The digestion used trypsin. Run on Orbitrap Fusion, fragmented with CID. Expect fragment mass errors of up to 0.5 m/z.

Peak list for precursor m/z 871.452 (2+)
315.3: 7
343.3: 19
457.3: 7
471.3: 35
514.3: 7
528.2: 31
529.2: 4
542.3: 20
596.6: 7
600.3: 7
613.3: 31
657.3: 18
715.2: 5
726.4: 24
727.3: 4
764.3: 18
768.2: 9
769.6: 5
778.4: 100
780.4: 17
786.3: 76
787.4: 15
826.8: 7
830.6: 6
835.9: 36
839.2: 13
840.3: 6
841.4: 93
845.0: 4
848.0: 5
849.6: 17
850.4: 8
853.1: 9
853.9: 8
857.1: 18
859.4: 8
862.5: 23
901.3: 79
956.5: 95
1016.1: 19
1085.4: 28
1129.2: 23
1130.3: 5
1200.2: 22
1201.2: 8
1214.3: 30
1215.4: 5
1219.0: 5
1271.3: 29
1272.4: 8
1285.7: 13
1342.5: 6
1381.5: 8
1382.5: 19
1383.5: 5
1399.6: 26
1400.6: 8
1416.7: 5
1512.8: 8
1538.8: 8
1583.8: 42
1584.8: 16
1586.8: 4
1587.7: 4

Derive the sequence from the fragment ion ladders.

Precursor m/z 871.452 at 2+ works out to 1740.889 Da neutral mass.

y series, C-terminal end first, starting from the mass of water plus a proton (19.018):
y? 457.3: +438.3 = a gap, left open
y? 528.2: +70.9 = A
y? 657.3: +129.1 = E
y? 786.3: +129.0 = E
y? 901.3: +115.0 = D
y? 1016.1: +114.8 = D
y? 1129.2: +113.1 = L/I
y? 1200.2: +71.0 = A
y? 1271.3: +71.1 = A
From the last y ion up to MH+: 470.6 = perhaps L/I + Q, after taking off the terminal +229.16 (order unknown)

In the b series, reading runs from the N-terminus and begins at a proton (1.007):
b2 471.3: +470.3 = perhaps L/I + Q, after taking off the terminal +229.16 (order unknown)
b3 542.3: +71.0 = A
b4 613.3: +71.0 = A
b5 726.4: +113.1 = L/I
b6 841.4: +115.0 = D
b7 956.5: +115.1 = D
b8 1085.4: +128.9 = E
b9 1214.3: +128.9 = E
b10 1285.7: +71.4 = A
b11 1342.5: +56.8 = G
MH+ less water exceeds the last b ion by 381.4, corresponding to a gap, left open

Together the steps give <gap 470.3>AALDDEEAG<gap 381.4>, with each open stretch written as its mass. Any L could be I.

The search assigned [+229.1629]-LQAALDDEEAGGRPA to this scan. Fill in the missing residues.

[+229.1629]-LQ accounts for the 470.3 gap (calc. 470.306).
GRPA accounts for the 381.4 gap (calc. 381.212).
Total: 1740.885 Da calculated, 1740.889 Da from the precursor.

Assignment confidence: near certain
What each peak is:
778.4 → b13++
956.5 → b7
841.4 → b6
901.3 → y9
786.3 → y8
471.3 → b2
613.3 → b4
528.2 → y6
1214.3 → b9
1271.3 → y13
1085.4 → b8
1399.6 → y14 or b12
726.4 → b5
862.5 → p-H2O++
1129.2 → y11
1200.2 → y12
542.3 → b3
343.3 → b1 or y3
1016.1 → y10
1382.5 → b12-NH3 or y14-NH3
657.3 → y7
787.4 → y8 M+1
1285.7 → b10
768.2 → y8-H2O
1538.8 → b13-NH3
1201.2 → y12 M+1
1272.4 → y13 M+1
315.3 → a1
826.8 → b14++
457.3 → y5
514.3 → a3
1342.5 → b11
1215.4 → b9 M+1
1130.3 → y11 M+1
529.2 → y6 M+1
727.3 → b5 M+1